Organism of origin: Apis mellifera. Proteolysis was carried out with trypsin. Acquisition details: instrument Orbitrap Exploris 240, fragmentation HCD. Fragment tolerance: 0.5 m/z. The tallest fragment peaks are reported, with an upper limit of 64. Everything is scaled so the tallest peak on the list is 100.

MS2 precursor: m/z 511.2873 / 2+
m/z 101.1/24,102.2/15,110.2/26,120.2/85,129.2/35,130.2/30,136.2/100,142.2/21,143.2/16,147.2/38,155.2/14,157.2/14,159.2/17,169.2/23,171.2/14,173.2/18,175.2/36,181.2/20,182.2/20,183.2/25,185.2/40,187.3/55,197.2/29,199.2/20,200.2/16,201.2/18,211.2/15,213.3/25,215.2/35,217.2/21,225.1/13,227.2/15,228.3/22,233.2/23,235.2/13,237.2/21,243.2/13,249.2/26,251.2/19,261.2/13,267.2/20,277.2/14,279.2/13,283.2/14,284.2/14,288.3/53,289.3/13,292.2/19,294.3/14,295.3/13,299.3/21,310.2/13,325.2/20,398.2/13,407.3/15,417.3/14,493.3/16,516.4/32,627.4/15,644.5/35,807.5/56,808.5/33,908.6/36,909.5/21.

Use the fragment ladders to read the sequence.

Precursor neutral mass is 1020.560 Da (m/z 511.2873, charge state 2+).

y ladder as read from the C-terminus, with water plus a proton (19.018) as the base:
y1 175.2: +156.2 = R
y2 288.3: +113.1 = L/I
y3 417.3: +129.0 = E
y4 516.4: +99.1 = V
y5 644.5: +128.1 = K/Q
y6 807.5: +163.0 = Y
y7 908.6: +101.1 = T
Subtract the last y ion from the whole peptide (MH+): 113.0 = L/I

Answer: the peptide is ITYQVEIR, with calculated mass 1020.560 Da. The mass differences alone cannot distinguish L from I or K from Q.

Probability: 99%
Interpreted peaks: 136.2 imm. Y, 807.5 y(6), 187.3 a(2), 288.3 y(2), 175.2 y(1), 908.6 y(7), 644.5 y(5), 215.2 b(2), 808.5 y(6)+i, 516.4 y(4), 197.2 b(2)-H2O, 909.5 y(7)+i, 627.4 y(5)-NH3, 417.3 y(3), 157.2 y(1)-H2O